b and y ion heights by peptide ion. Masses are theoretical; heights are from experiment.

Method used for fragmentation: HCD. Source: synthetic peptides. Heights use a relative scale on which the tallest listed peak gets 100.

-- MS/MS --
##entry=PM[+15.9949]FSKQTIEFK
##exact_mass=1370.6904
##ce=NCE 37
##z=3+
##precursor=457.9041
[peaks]
147.113[91.99] y_1
245.095[77.00] b_2
294.181[100.00] y_2
392.164[15.00] b_3
418.702[4.00] b_7^2
423.224[23.00] y_3
479.196[15.00] b_4
536.308[18.99] y_4
564.308[9.00] y_9^2
607.291[5.00] b_5
637.356[28.00] y_5
765.414[9.00] y_6
893.509[5.00] y_7
980.541[4.00] y_8

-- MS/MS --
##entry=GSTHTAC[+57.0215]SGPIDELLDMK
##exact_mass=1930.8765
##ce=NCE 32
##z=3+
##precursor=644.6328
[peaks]
145.061[5.00] b_2
147.113[38.99] y_1
278.153[50.00] y_2
383.167[5.00] b_4
393.180[32.01] y_3
430.172[10.00] b_9^2
478.698[13.00] b_10^2
484.215[13.00] b_5
506.264[31.01] y_4
537.281[29.00] y_9^2
555.252[20.00] b_6
565.792[3.00] y_10^2
592.754[4.00] b_12^2
619.348[23.00] y_5
689.323[4.00] y_12^2
715.283[15.00] b_7
748.391[32.01] y_6
802.315[9.00] b_8
859.336[71.00] b_9
863.418[100.00] y_7
976.502[26.00] y_8
1069.473[5.00] b_11
1073.555[25.00] y_9
1130.576[5.00] y_10
1184.500[3.00] b_12
1217.608[3.00] y_11

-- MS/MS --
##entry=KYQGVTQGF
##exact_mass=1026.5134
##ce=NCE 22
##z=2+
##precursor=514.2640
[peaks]
166.086[41.99] y_1
223.108[72.02] y_2
292.166[7.00] b_2
339.184[2.00] b_6^2
351.166[15.00] y_3
403.214[5.00] b_7^2
420.224[26.00] b_3
431.725[17.00] b_8^2
452.214[58.98] y_4
477.246[3.00] b_4
551.282[2.00] y_5
576.314[100.00] b_5
608.304[14.00] y_6
677.362[28.00] b_6
736.362[6.00] y_7
805.420[68.02] b_7
862.442[40.99] b_8

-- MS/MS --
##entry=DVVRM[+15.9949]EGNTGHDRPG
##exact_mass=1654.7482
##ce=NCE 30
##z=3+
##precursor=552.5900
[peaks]
173.092[28.00] y_2
215.103[48.00] b_2
291.143[79.98] y_5^2
314.171[4.00] b_3
319.654[41.99] y_6^2
329.193[30.00] y_3
370.178[48.00] y_7^2
427.199[18.01] y_8^2
444.220[68.02] y_4
455.710[22.00] y_9^2
470.272[8.00] b_4
509.735[12.00] b_9^2
520.231[8.00] y_10^2
581.279[77.98] y_5
606.775[6.00] b_11^2
638.300[100.00] y_6
664.288[6.00] b_12^2
671.799[14.00] y_12^2
721.334[37.99] y_13^2
739.348[43.99] y_7
742.339[12.00] b_13^2
746.350[16.00] b_6
803.372[18.01] b_7
853.391[32.01] y_8
910.413[10.00] y_9
917.415[30.00] b_8
1018.462[8.00] b_9
1075.484[14.00] b_10

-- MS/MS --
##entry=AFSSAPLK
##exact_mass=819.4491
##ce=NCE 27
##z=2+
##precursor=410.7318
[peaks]
147.113[8.00] y_1
219.113[17.00] b_2
260.197[3.00] y_2
357.250[28.00] y_3
375.213[3.00] y_7^2
428.287[7.00] y_4
515.319[13.00] y_5
602.351[100.00] y_6
749.419[8.00] y_7

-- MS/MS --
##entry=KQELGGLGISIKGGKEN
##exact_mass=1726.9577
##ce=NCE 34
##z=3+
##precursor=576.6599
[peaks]
133.061[61.55] y_1
257.161[23.09] b_2
262.103[10.26] y_2
316.672[28.21] y_6^2
373.214[7.69] y_7^2
386.203[12.82] b_3
392.222[7.69] b_8^2
416.730[30.78] y_8^2
447.220[12.82] y_4
473.272[7.69] y_9^2
492.280[10.26] b_10^2
499.287[12.82] b_4
501.783[25.64] y_10^2
504.241[100.00] y_5
558.325[7.69] y_11^2
586.835[12.82] y_12^2
613.330[38.48] b_6
615.346[56.42] y_13^2
632.336[100.00] y_6
671.888[25.64] y_14^2
726.414[25.64] b_7
733.938[15.39] b_15^2
736.409[28.21] y_15^2
745.420[28.21] y_7
783.436[79.52] b_8
798.459[7.69] b_16^2
800.439[15.39] y_16^2
832.452[94.93] y_8
896.520[15.39] b_9
945.536[5.13] y_9
983.552[17.96] b_10
1002.558[35.91] y_10
1096.636[7.69] b_11
1172.663[5.13] y_12
1229.685[10.26] y_13

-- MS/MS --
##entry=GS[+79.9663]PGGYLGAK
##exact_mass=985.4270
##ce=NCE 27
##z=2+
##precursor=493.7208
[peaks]
147.113[16.00] y_1
218.150[5.00] y_2
225.027[6.00] b_2
275.171[14.00] y_3
381.711[100.00] y_8^2
388.255[7.00] y_4
551.319[2.00] y_5
608.340[11.00] y_6
665.362[83.98] y_7
762.414[22.00] y_8

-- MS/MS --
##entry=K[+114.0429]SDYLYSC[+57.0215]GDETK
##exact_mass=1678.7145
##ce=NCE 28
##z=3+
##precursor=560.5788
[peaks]
147.113[6.00] y_1
223.106[3.00] b_3^2
248.160[10.00] y_2
330.177[3.00] b_2
355.145[10.00] y_6^2
361.179[2.00] b_5^2
377.203[6.00] y_3
398.661[15.00] y_7^2
442.711[2.00] b_6^2
445.204[5.00] b_3
480.192[9.00] y_8^2
486.227[2.00] b_7^2
492.230[5.00] y_4
549.251[41.99] y_5
608.267[48.00] b_4
709.282[41.99] y_6
721.352[100.00] b_5
796.314[93.99] y_7
884.415[18.99] b_6
959.378[35.01] y_8
971.447[3.00] b_7

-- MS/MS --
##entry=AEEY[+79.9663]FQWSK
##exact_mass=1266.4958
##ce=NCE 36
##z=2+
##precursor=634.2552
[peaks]
147.113[41.99] y_1
201.087[91.99] b_2
234.145[81.98] y_2
330.130[14.00] b_3
420.224[100.00] y_3
548.283[24.00] y_4
573.159[8.00] b_4
695.351[35.01] y_5
938.381[35.01] y_6
1067.423[28.00] y_7

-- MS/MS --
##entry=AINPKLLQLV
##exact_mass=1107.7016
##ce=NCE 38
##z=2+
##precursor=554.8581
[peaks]
118.086[54.00] y_1
185.128[100.00] b_2
231.170[73.00] y_2
299.171[42.99] b_3
359.229[3.00] y_3
375.747[2.00] b_7^2
396.224[4.00] b_4
405.776[1.00] y_7^2
472.313[2.00] y_4
524.319[10.00] b_5
585.397[1.00] y_5
637.403[54.98] b_6
713.492[6.00] y_6
750.487[52.98] b_7
810.545[23.00] y_7
878.546[33.01] b_8
924.588[5.00] y_8
991.630[2.00] b_9